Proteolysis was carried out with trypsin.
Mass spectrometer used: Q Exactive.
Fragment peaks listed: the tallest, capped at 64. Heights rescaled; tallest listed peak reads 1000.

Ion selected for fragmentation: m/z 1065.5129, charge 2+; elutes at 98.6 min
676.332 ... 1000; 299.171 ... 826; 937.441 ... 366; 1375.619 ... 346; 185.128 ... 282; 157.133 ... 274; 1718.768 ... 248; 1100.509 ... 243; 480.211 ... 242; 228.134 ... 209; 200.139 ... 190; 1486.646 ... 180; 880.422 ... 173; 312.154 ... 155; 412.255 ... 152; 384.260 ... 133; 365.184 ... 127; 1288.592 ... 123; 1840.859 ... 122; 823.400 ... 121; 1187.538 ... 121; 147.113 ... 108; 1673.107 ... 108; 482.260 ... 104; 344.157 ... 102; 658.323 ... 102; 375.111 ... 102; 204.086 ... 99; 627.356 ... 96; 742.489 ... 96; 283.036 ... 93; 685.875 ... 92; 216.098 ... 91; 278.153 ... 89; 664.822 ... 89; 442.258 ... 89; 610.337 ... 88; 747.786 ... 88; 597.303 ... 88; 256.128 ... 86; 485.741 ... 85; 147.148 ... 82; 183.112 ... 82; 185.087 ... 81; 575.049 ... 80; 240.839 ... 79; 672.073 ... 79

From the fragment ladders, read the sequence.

At charge 2+, a precursor m/z of 1065.5129 gives a neutral mass of 2129.011 Da.

y series read C-terminus first; origin at water plus a proton (19.018):
y1 147.113: +128.095 = K
y2 278.153: +131.040 = M
y3 365.184: +87.031 = S
y4 480.211: +115.027 = D
y6 676.332: +196.121 = a mass that would fit P + V
y7 823.400: +147.068 = F
y8 880.422: +57.022 = G
y9 937.441: +57.019 = G
y10 1100.509: +163.068 = Y
y11 1187.538: +87.029 = S
y12 1288.592: +101.054 = T
y13 1375.619: +87.027 = S
y ion 1718.768: +343.149 = an open gap
Intact peptide (MH+) less the final y ion: 411.25 = an open gap

b ladder, starting at 1.007 for a proton, read from the N-terminus:
b2 185.128: +184.121 = a mass that would fit A + L/I
b3 299.171: +114.043 = N
b4 412.255: +113.084 = L/I

That gives {184.121}NL{343.149}STSYGGF{196.121}DSMK; these steps do not settle the rest. Any L could be I.

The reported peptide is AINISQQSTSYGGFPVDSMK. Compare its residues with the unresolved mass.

Gap 184.121 -> AI (184.121)
Gap 343.149 -> SQQ (343.149)
Gap 196.121 -> PV (196.121)
Calculated mass 2129.010 Da; observed 2129.011 Da.

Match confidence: 99%
What each peak is: 147.11 (y1) | 157.13 (a2) | 185.13 (b2) | 200.14 (internal-IN-CO) | 216.10 (internal-SQ) | 228.13 (internal-IN) | 278.15 (y2) | 299.17 (b3) | 312.15 (internal-PVD) | 344.16 (internal-SQQ) | 365.18 (y3) | 384.26 (a4) | 412.26 (b4) | 480.21 (y4) | 482.26 (b5-NH3) | 658.32 (y6-H2O) | 676.33 (y6) | 823.40 (y7) | 880.42 (y8) | 937.44 (y9) | 1100.51 (y10) | 1187.54 (y11) | 1288.59 (y12) | 1375.62 (y13) | 1486.65 (y14-NH3) | 1718.77 (y16)